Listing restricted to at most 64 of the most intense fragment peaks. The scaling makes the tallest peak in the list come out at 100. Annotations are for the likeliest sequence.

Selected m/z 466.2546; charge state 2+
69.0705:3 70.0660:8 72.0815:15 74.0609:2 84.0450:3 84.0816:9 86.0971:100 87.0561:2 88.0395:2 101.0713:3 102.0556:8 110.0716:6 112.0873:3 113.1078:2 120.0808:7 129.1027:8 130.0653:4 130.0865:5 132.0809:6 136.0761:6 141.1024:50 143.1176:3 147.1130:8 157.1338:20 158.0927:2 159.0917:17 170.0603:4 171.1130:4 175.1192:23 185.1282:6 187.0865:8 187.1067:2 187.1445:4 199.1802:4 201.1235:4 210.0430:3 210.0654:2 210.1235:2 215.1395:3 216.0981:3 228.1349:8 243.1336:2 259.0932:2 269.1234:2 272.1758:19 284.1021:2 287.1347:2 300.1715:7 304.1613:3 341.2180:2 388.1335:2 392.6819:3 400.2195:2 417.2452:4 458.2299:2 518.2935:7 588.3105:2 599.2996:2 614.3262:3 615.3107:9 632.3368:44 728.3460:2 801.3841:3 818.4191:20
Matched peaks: 175.1192 y_1; 304.1613 y_2; 417.2452 y_3; 518.2935 y_4; 632.3368 y_5; 818.4191 y_6; 300.1715 b_2; 158.0927 y_1-NH3; 287.1347 y_2-NH3; 400.2195 y_3-NH3; 614.3262 y_5-H2O; 615.3107 y_5-NH3; 801.3841 y_6-NH3; 272.1758 a_2; 187.1445 internal TL-CO; 215.1395 internal TL; 216.0981 internal NT; 243.1336 internal LE; 74.0609 immonium T; 84.0450 immonium E-H2O; 86.0971 immonium L/I; 87.0561 immonium N; 102.0556 immonium E; 112.0873 immonium R-NH3; 159.0917 immonium W
Assignment: IWNTLER, probability 99%
PTMs: none
Precursor error: +2.5 ppm
Matched intensity: 56%
From protein: Serine carboxypeptidase ctsa-1.1 (ctsa-1.1, P52717)
Location: 219-225
Protein's organism: Caenorhabditis elegans
Observed mass: 930.495 Da
Residues the ladder does not order: none

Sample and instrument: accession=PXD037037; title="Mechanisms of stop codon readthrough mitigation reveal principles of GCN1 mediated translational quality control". Species in the dataset: Caenorhabditis elegans and Homo sapiens. Protein digestion was performed with trypsin. Instrument: Q Exactive HF; fragmentation: HCD.